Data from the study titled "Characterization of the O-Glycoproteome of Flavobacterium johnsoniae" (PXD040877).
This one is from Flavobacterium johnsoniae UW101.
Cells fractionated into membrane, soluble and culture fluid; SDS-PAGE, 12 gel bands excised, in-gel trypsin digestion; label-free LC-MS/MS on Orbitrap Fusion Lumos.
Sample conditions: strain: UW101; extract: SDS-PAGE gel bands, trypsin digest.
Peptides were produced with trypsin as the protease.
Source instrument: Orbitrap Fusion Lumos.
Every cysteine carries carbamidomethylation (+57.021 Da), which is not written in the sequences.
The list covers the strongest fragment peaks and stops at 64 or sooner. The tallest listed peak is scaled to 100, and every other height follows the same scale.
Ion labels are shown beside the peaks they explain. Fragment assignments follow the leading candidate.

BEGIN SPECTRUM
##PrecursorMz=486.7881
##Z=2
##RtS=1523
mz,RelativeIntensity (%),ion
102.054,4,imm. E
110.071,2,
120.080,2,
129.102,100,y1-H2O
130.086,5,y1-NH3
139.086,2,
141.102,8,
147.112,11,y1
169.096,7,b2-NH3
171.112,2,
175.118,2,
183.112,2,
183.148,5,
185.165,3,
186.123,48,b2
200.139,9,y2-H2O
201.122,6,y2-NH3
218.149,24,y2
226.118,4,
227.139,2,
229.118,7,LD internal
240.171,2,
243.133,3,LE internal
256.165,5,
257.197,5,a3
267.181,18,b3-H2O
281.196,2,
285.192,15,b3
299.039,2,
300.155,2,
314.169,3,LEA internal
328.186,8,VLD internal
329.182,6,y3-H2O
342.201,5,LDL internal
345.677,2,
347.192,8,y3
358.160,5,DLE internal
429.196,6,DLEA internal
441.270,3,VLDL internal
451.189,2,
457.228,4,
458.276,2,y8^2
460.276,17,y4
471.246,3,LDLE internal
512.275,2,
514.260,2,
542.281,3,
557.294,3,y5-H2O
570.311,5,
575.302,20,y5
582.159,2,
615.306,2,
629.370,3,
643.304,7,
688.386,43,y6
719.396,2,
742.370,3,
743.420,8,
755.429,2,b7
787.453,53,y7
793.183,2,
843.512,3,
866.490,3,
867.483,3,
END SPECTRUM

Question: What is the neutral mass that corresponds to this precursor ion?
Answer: The m/z less the proton mass (1.00728), all multiplied by 2, is 971.562 Da.

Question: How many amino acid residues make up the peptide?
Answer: 9 residues in total.

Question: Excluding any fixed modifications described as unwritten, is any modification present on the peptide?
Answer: Negative.

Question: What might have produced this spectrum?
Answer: GKVLDLEAK, 99%

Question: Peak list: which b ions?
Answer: b2, b3 and b7.

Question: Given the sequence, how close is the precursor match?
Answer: By calculation the m/z is 486.7898, which means an error of -3.6 ppm.

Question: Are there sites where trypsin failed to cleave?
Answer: Uncut after K2; total 1.

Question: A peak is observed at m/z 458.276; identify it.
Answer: m/z 458.276 represents y8^2, namely the last 8 residues (KVLDLEAK), charge 2+.